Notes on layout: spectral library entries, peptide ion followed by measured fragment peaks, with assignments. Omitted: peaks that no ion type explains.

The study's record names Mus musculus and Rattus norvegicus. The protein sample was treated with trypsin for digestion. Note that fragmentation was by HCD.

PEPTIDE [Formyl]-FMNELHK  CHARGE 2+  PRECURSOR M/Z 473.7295
102.06 / 37 immonium E
104.05 / 999 immonium M
110.07 / 452 immonium H
120.08 / 587 immonium F
129.10 / 336 y_1-H2O
130.09 / 238 y_1-NH3
147.11 / 274 y_1
148.08 / 123 a_1
223.16 / 48 internal LH-CO
226.08 / 40 internal NE-H2O
244.09 / 93 internal NE
251.15 / 143 internal LH
266.16 / 202 y_2-H2O
279.12 / 36 a_2
284.17 / 277 y_2
289.10 / 86 b_2-H2O
307.11 / 84 b_2
357.18 / 46 internal NEL
377.68 / 44 y_6-NH3^2+
380.19 / 63 internal ELH
386.20 / 44 y_6^2+
397.26 / 136 y_3
403.14 / 36 b_3-H2O
421.15 / 52 b_3
464.72 / 69 prec-H2O^2+
465.22 / 32 prec-NH3^2+
508.29 / 74 y_4-H2O
526.30 / 124 y_4
532.19 / 51 b_4-H2O
550.20 / 59 b_4
622.34 / 76 y_5-H2O
623.32 / 258 y_5-NH3
640.34 / 468 y_5
645.27 / 32 b_5-H2O
771.39 / 60 y_6
Confidence: fairly confident, 85%

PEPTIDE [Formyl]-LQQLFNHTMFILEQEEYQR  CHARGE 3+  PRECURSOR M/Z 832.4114
101.07 / 158 immonium Q
104.05 / 95 immonium M
110.07 / 108 immonium H
120.08 / 999 immonium F
136.08 / 189 immonium Y
142.09 / 81 b_1
175.12 / 399 y_1
199.18 / 89 internal IL-CO
215.14 / 128 internal LE-CO
227.18 / 104 internal IL
240.10 / 238 internal EQ-H2O
242.15 / 115 a_2
243.13 / 159 internal LE
258.11 / 97 internal EQ
270.15 / 311 b_2
286.15 / 104 y_2-NH3
303.18 / 169 y_2
380.20 / 106 b_3-H2O
398.20 / 211 b_3
449.22 / 67 y_3-NH3
455.23 / 82 b_7^2+
466.24 / 369 y_3
496.76 / 72 b_8-H2O^2+
511.29 / 202 b_4
595.29 / 365 y_4
706.32 / 89 y_5-H2O
724.33 / 520 y_5
834.38 / 86 y_6-H2O
835.36 / 219 y_6-NH3
852.39 / 602 y_6
909.47 / 128 b_7
963.42 / 171 y_7-H2O
981.43 / 780 y_7
992.50 / 120 b_8-H2O
1010.51 / 255 b_8
1077.49 / 92 y_8-NH3
1094.52 / 719 y_8
1123.52 / 96 b_9-H2O
1141.56 / 453 b_9
1207.61 / 144 y_9
1271.60 / 71 b_10-NH3
1288.62 / 576 b_10
1401.69 / 147 b_11
Confidence: fairly confident, 85%

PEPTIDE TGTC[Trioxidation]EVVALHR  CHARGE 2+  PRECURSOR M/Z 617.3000
110.07 / 175 immonium H
143.12 / 111 internal VA-CO
159.08 / 76 b_2
171.11 / 106 internal VA
175.12 / 479 y_1
260.12 / 319 b_3
295.15 / 58 y_2-NH3
312.18 / 196 y_2
383.12 / 53 a_4
411.12 / 148 b_4
425.26 / 313 y_3
496.30 / 999 y_4
512.17 / 258 a_5
522.15 / 130 b_5-H2O
540.16 / 562 b_5
595.37 / 877 y_5
639.23 / 87 b_6
694.44 / 734 y_6
823.48 / 113 y_7
Confidence: fairly confident, 90%